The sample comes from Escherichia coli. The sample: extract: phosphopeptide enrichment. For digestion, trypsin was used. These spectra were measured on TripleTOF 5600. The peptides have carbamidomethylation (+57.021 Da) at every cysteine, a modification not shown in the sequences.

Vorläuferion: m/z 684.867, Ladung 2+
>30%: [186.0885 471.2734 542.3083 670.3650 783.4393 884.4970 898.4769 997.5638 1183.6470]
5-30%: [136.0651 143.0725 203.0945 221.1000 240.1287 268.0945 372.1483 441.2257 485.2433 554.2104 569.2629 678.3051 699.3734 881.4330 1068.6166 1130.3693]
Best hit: NADALTLQAPAQR
Certainty: 99%
Modified residues: none
Elemental formula: C57H97N19O20
Intensity explained: 78%
Backbone bonds with an ion: 8 of 12
Source protein: Glucose-1-phosphatase (agp, P19926)
Position in protein: 371-383
Organism: Escherichia coli
Measured neutral mass: 1367.719 Da
Stretches of unproven order: N1-A2, P10-R13
Fragment matches: 186.0885 -> b2; 372.1483 -> b4; 471.2734 -> y4; 485.2433 -> b5; 542.3083 -> y5; 569.2629 -> b6-NH3; 670.3650 -> y6; 699.3734 -> b7; 783.4393 -> y7; 881.4330 -> b9-NH3; 884.4970 -> y8; 898.4769 -> b9; 997.5638 -> y9; 1068.6166 -> y10; 1183.6470 -> y11